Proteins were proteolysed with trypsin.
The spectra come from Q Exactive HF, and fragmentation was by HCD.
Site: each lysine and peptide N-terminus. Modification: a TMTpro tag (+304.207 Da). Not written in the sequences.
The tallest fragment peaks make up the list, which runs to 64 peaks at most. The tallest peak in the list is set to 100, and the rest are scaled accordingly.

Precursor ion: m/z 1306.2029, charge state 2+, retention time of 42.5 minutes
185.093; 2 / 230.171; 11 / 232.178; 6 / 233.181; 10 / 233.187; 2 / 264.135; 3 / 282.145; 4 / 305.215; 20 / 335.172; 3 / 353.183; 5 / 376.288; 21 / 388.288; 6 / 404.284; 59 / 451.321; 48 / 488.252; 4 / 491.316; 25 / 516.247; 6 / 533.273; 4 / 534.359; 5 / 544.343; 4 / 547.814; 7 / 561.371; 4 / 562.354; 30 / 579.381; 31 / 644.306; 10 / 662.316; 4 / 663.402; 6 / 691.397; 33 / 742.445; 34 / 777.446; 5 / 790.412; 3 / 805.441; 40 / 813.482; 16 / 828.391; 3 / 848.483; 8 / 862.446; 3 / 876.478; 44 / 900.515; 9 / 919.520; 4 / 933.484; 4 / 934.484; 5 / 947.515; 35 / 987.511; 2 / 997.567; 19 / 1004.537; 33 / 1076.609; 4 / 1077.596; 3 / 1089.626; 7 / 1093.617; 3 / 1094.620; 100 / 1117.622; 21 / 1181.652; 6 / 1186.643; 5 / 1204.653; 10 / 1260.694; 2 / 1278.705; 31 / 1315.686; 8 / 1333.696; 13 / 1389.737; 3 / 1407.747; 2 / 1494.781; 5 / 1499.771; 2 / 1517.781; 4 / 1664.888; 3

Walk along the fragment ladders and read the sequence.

Precursor neutral mass is 2610.391 Da (m/z 1306.2029, charge state 2+).

From the C-terminus, the y series, with water plus one proton (19.018) as its origin:
y1 451.321: +432.303 = K(+304.21)
y2 579.381: +128.060 = Q
y3 742.445: +163.064 = Y
y4 813.482: +71.037 = A
y5 900.515: +87.033 = S
y6 997.567: +97.052 = P
y7 1094.620: +97.053 = P
y8 1181.652: +87.032 = S
y9 1278.705: +97.053 = P
y10 1407.747: +129.042 = E
y11 1494.781: +87.034 = S
y13 1664.888: +170.107 = a gap (could be A + V, or G + L/I, in either order)
End of the y ladder to MH+: 946.51 = unidentified residues

The b series goes from the N-terminus, and its starting value is a proton (1.007):
b1 404.284: +403.277 = V with the terminal +304.21
b2 491.316: +87.032 = S
b3 562.354: +71.038 = A
b4 691.397: +129.043 = E
b5 805.441: +114.044 = N
b6 876.478: +71.037 = A
b7 947.515: +71.037 = A
b8 1004.537: +57.022 = G
b9 1117.622: +113.085 = L/I
b10 1204.653: +87.031 = S
b11 1333.696: +129.043 = E
b13 1517.781: +184.085 = a gap (could be P + S, in either order)

Record: peptide VSAENAAGLSEPSPPSAYQK, matched; mass 2610.379 Da, calculated. The ladders do not distinguish L from I.

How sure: confident, 99%
Fragment assignments: 1094.620 [y(7)], 404.284 [b(1)], 451.321 [y(1)], 876.478 [b(6)], 805.441 [b(5)], 947.515 [b(7)], 742.445 [y(3)], 1004.537 [b(8)], 691.397 [b(4)], 1278.705 [y(9)], 579.381 [y(2)], 562.354 [b(3)], 491.316 [b(2)], 376.288 [a(1)], 1117.622 [b(9)], 305.215 [intact tag], 997.567 [y(6)], 813.482 [y(4)], 1333.696 [b(11)], 1204.653 [b(10)], 644.306 [int. PPSAYQ], 900.515 [y(5)], 848.483 [a(6)], 1315.686 [b(11)-H2O], 1089.626 [a(9)], 663.402 [a(4)], 1181.652 [y(8)], 516.247 [int. PPSAY], 1494.781 [y(11)], 534.359 [a(3)], 777.446 [a(5)], 1186.643 [b(10)-H2O], 353.183 [int. PPSA], 1517.781 [b(13)], 282.145 [int. PSP], 544.343 [b(3)-H2O], 561.371 [y(2)-H2O], 1076.609 [y(7)-H2O], 919.520 [a(7)], 1077.596 [y(7)-NH3], 1664.888 [y(13)], 264.135 [int. PSP-H2O], 1389.737 [y(10)-H2O], 185.093 [int. PS], 1499.771 [b(13)-H2O], 987.511 [b(8)-NH3], 1407.747 [y(10)], 1260.694 [y(9)-H2O]